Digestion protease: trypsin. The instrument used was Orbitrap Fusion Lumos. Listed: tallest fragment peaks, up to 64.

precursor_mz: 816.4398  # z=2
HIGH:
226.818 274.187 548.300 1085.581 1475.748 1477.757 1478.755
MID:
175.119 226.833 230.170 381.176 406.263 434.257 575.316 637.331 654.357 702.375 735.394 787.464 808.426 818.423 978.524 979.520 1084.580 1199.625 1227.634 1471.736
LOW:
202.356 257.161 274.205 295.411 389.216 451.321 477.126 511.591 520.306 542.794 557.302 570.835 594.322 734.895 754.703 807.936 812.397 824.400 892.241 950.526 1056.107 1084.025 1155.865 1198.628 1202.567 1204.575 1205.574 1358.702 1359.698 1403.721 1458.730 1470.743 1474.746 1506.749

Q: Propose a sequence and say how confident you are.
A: [TMTpro]-ENPGIYPPADVR
ID confidence: secure, 99%
Not ruled out: none

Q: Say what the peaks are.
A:
274.187 → y2
548.300 → b2
434.257 → b1
978.524 → b6
654.357 → y6
702.375 → b4
406.263 → a1
175.119 → y1
1084.580 → y10
637.331 → y6-NH3
381.176 → PPAD internal
1359.698 → b10 M+1
807.936 → parent-NH3^2+
1198.628 → y11
557.302 → y5
1358.702 → b10
520.306 → a2
950.526 → a6
389.216 → y3
542.794 → y10^2+
257.161 → y2-NH3

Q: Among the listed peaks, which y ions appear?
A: y1, y2, y3, y5, y6, y10 and y11.